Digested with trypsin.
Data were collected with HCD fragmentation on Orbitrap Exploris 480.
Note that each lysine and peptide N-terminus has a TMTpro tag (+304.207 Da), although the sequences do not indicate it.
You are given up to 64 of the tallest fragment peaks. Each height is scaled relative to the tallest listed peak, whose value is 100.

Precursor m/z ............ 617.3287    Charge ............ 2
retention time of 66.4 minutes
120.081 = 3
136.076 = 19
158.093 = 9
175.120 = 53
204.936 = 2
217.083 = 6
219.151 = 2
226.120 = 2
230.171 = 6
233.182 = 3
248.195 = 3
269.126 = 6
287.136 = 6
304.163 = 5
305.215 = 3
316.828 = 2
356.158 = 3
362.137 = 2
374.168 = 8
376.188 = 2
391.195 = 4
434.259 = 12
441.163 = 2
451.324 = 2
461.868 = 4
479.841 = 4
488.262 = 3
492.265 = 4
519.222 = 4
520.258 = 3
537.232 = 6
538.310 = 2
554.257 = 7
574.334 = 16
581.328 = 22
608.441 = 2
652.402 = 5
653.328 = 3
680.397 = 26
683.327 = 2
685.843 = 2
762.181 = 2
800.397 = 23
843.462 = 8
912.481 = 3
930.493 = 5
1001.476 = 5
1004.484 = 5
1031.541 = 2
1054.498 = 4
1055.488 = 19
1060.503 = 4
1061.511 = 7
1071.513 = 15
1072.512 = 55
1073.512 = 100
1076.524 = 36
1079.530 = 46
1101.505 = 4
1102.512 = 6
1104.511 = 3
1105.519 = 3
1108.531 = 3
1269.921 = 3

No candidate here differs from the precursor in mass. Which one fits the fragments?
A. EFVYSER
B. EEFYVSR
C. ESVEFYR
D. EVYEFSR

Candidate A: EFVYSER.

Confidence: firm
Peak labels:
175.120  y1+
304.163  y2+
391.195  y3+
554.257  y4+
653.328  y5+
800.397  y6+
434.259  b1+
581.328  b2+
680.397  b3+
843.462  b4+
930.493  b5+
158.093  y1-NH3+
287.136  y2-NH3+
374.168  y3-NH3+
537.232  y4-NH3+
912.481  b5-H2O+
652.402  a3+
120.081  imm(F)
136.076  imm(Y)
305.215  tag ion